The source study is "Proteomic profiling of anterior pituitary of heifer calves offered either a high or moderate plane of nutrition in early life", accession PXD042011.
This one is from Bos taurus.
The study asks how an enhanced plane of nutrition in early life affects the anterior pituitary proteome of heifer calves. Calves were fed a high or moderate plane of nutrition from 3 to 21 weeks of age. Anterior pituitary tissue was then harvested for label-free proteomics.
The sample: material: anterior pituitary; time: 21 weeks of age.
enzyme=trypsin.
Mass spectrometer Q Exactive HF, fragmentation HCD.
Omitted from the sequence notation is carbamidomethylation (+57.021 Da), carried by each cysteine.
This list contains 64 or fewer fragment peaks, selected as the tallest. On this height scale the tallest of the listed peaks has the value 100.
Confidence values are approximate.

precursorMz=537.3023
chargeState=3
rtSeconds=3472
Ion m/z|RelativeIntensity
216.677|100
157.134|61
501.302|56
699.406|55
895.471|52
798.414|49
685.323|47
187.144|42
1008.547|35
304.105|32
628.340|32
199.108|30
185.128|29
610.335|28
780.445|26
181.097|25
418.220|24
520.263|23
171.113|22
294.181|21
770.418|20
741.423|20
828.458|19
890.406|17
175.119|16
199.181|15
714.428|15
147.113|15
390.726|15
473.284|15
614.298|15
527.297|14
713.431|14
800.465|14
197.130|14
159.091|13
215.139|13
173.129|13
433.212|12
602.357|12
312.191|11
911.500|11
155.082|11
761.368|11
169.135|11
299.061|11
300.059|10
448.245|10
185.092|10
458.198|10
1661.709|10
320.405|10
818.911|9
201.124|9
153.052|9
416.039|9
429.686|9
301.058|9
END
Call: RGEDVGALLPTPGLSK
ID confidence: 0.99
Calculated monoisotopic mass: 1608.8835 Da
Error: +1.0 ppm
Bonds covered: 8 of 15
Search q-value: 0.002
Taxon: Bos taurus
Termini: one end was not made by the enzyme
Matched peaks: {"147.113": "y1", "501.302": "y5", "602.357": "y6", "699.406": "y7", "458.198": "b4", "614.298": "b6", "685.323": "b7", "798.414": "b8", "911.500": "b9", "1008.547": "b10", "770.418": "a8", "294.181": "internal-LPT-H2O", "312.191": "internal-LPT"}